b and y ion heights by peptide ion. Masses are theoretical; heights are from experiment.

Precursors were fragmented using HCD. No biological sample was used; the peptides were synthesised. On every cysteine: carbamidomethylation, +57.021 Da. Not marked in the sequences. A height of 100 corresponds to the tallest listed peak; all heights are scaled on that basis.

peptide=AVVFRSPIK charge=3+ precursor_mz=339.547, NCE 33
* MZ=147.113, I=100, ion=y1+
* MZ=171.113, I=47, ion=b2+
* MZ=260.197, I=11, ion=y2+
* MZ=270.181, I=6, ion=b3+
* MZ=357.250, I=8, ion=y3+
* MZ=374.229, I=11, ion=y6++
* MZ=423.763, I=32, ion=y7++
* MZ=444.282, I=14, ion=y4+
* MZ=573.351, I=46, ion=b5+
* MZ=600.383, I=17, ion=y5+
* MZ=747.451, I=91, ion=y6+
* MZ=846.520, I=20, ion=y7+

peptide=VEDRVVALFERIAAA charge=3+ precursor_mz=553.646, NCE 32
* MZ=161.092, I=23, ion=y2+
* MZ=229.118, I=5, ion=b2+
* MZ=232.129, I=2, ion=y3+
* MZ=250.627, I=2, ion=b4++
* MZ=300.161, I=6, ion=b5++
* MZ=349.695, I=8, ion=b6++
* MZ=385.214, I=8, ion=b7++
* MZ=389.216, I=5, ion=y7++
* MZ=441.756, I=1, ion=b8++
* MZ=445.758, I=1, ion=y8++
* MZ=500.246, I=9, ion=b4+
* MZ=501.314, I=14, ion=y5+
* MZ=599.315, I=27, ion=b5+
* MZ=630.357, I=50, ion=y6+
* MZ=657.862, I=32, ion=b11++
* MZ=698.383, I=21, ion=b6+
* MZ=714.404, I=19, ion=b12++
* MZ=715.909, I=29, ion=y13++
* MZ=749.922, I=68, ion=b13++
* MZ=769.420, I=83, ion=b7+
* MZ=777.425, I=100, ion=y7+
* MZ=780.431, I=35, ion=y14++
* MZ=785.441, I=44, ion=b14++
* MZ=882.504, I=35, ion=b8+
* MZ=890.509, I=21, ion=y8+
* MZ=961.547, I=16, ion=y9+
* MZ=1029.573, I=2, ion=b9+
* MZ=1060.615, I=1, ion=y10+
* MZ=1158.615, I=1, ion=b10+

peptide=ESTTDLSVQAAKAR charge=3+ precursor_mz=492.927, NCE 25
* MZ=175.119, I=3, ion=y1+
* MZ=217.082, I=7, ion=b2+
* MZ=246.156, I=1, ion=y2+
* MZ=258.666, I=2, ion=y5++
* MZ=318.130, I=3, ion=b3+
* MZ=322.696, I=4, ion=y6++
* MZ=372.230, I=12, ion=y7++
* MZ=374.251, I=3, ion=y3+
* MZ=415.746, I=52, ion=y8++
* MZ=445.288, I=5, ion=y4+
* MZ=472.288, I=67, ion=y9++
* MZ=516.325, I=11, ion=y5+
* MZ=529.801, I=100, ion=y10++
* MZ=580.325, I=66, ion=y11++
* MZ=630.849, I=35, ion=y12++
* MZ=644.384, I=13, ion=y6+
* MZ=651.830, I=1, ion=b13++
* MZ=674.365, I=7, ion=y13++
* MZ=743.452, I=3, ion=y7+
* MZ=830.484, I=6, ion=y8+
* MZ=943.568, I=1, ion=y9+

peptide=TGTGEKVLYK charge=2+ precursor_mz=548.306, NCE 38
* MZ=147.113, I=100, ion=y1+
* MZ=159.076, I=68, ion=b2+
* MZ=260.124, I=12, ion=b3+
* MZ=310.176, I=46, ion=y2+
* MZ=418.747, I=18, ion=y7++
* MZ=423.260, I=27, ion=y3+
* MZ=446.188, I=8, ion=b5+
* MZ=469.271, I=35, ion=y8++
* MZ=497.782, I=31, ion=y9++
* MZ=522.329, I=12, ion=y4+
* MZ=650.424, I=22, ion=y5+
* MZ=673.352, I=31, ion=b7+
* MZ=779.466, I=13, ion=y6+
* MZ=786.436, I=18, ion=b8+
* MZ=836.488, I=42, ion=y7+
* MZ=937.535, I=16, ion=y8+
* MZ=949.499, I=8, ion=b9+
* MZ=994.557, I=9, ion=y9+

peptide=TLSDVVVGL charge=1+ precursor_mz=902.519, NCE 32
* MZ=132.102, I=1, ion=y1+
* MZ=189.123, I=5, ion=y2+
* MZ=215.139, I=36, ion=b2+
* MZ=288.192, I=8, ion=y3+
* MZ=302.171, I=9, ion=b3+
* MZ=387.260, I=2, ion=y4+
* MZ=417.198, I=77, ion=b4+
* MZ=516.266, I=100, ion=b5+
* MZ=615.335, I=51, ion=b6+
* MZ=714.403, I=6, ion=b7+
* MZ=771.425, I=2, ion=b8+

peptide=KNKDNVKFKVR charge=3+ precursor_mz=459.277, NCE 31
* MZ=175.119, I=35, ion=y1+
* MZ=243.145, I=5, ion=b2+
* MZ=274.187, I=11, ion=y2+
* MZ=275.179, I=5, ion=y4++
* MZ=339.227, I=9, ion=y5++
* MZ=371.240, I=16, ion=b3+
* MZ=388.761, I=4, ion=y6++
* MZ=402.282, I=24, ion=y3+
* MZ=414.240, I=13, ion=b7++
* MZ=445.782, I=13, ion=y7++
* MZ=486.267, I=4, ion=b4+
* MZ=503.296, I=11, ion=y8++
* MZ=549.351, I=76, ion=y4+
* MZ=567.343, I=34, ion=y9++
* MZ=624.365, I=100, ion=y10++
* MZ=677.446, I=29, ion=y5+
* MZ=699.378, I=12, ion=b6+
* MZ=890.557, I=9, ion=y7+
* MZ=1005.584, I=11, ion=y8+

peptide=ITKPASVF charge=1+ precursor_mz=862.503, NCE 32
* MZ=166.086, I=3, ion=y1+
* MZ=215.139, I=5, ion=b2+
* MZ=265.155, I=3, ion=y2+
* MZ=343.234, I=3, ion=b3+
* MZ=352.187, I=4, ion=y3+
* MZ=423.224, I=3, ion=y4+
* MZ=440.287, I=5, ion=b4+
* MZ=511.324, I=7, ion=b5+
* MZ=520.277, I=100, ion=y5+
* MZ=598.356, I=8, ion=b6+
* MZ=648.372, I=31, ion=y6+
* MZ=697.424, I=16, ion=b7+
* MZ=749.419, I=5, ion=y7+